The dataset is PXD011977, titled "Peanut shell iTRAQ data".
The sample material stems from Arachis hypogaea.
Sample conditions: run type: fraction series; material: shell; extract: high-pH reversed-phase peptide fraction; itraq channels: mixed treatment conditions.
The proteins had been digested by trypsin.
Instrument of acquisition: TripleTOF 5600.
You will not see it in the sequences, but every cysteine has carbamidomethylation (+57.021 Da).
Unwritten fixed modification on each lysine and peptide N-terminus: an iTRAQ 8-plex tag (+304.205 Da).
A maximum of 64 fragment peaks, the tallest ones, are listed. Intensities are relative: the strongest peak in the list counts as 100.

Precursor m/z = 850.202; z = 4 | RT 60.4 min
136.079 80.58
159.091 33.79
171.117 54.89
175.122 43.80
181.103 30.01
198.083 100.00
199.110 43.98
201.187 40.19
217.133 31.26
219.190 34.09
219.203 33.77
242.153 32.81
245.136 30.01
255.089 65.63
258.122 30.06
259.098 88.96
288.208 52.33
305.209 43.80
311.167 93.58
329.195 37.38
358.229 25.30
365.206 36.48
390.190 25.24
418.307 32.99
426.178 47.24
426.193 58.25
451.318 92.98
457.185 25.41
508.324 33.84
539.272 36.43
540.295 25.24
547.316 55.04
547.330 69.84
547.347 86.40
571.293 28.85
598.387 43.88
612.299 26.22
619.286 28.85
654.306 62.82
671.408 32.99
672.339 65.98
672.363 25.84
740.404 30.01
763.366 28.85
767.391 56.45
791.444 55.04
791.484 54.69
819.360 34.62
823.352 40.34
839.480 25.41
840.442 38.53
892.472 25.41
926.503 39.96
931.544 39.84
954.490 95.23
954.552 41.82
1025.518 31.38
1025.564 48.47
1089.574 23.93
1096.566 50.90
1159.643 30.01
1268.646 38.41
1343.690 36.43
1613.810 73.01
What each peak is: {"175.122": "y1", "288.208": "y2", "540.295": "y4", "740.404": "y6", "839.480": "y7", "954.490": "y8", "1025.518": "y9", "1096.566": "y10", "1268.646": "y12", "1613.810": "y15", "547.347": "b2", "1343.690": "b9"}
Suggested sequence: LEPFYFGNAIQSIPTFATAADVLSHDLR, strong
Share of listed intensity explained: 20%
Bond coverage: 12 of 27